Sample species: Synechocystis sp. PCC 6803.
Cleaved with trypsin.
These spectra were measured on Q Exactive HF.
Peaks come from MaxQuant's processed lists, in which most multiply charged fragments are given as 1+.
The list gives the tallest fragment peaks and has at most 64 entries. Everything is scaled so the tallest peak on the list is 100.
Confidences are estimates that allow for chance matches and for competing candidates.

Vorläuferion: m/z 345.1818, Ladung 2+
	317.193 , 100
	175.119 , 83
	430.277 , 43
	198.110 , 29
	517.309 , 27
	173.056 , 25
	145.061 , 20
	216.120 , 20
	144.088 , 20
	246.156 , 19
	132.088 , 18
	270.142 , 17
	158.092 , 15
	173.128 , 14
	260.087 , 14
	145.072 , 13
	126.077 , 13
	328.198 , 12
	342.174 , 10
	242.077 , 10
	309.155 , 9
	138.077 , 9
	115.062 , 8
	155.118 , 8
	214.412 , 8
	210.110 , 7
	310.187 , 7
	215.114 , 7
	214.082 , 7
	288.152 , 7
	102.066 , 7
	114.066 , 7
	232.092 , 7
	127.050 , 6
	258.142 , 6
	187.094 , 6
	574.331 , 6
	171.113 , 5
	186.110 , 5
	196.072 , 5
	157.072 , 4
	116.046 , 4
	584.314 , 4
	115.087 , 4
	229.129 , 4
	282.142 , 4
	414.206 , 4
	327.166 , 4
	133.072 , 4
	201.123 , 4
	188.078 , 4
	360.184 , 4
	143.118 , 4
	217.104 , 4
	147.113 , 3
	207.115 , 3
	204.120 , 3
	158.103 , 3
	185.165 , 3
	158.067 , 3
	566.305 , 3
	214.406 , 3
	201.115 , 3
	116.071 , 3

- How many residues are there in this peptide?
  It contains 7 residues.

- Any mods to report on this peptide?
  Negative.

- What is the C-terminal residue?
  That is arginine (R).

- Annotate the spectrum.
  175.119 y1 +R | 246.156 y2 +A | 317.193 y3 +A | 430.277 y4 +L | 517.309 y5 +S | 574.331 y6 +G | 173.056 b2 +DG | 260.087 b3 +S | 158.092 y1-NH3 | 229.129 y2-NH3 | 242.077 b3-H2O | 145.061 a2 | 232.092 a3 | 173.128 SL-CO internal | 201.123 SL internal

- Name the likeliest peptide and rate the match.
    DGSLAAR [99%]

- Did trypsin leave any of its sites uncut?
  No.

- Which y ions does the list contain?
  y1, y2, y3, y4, y5 and y6.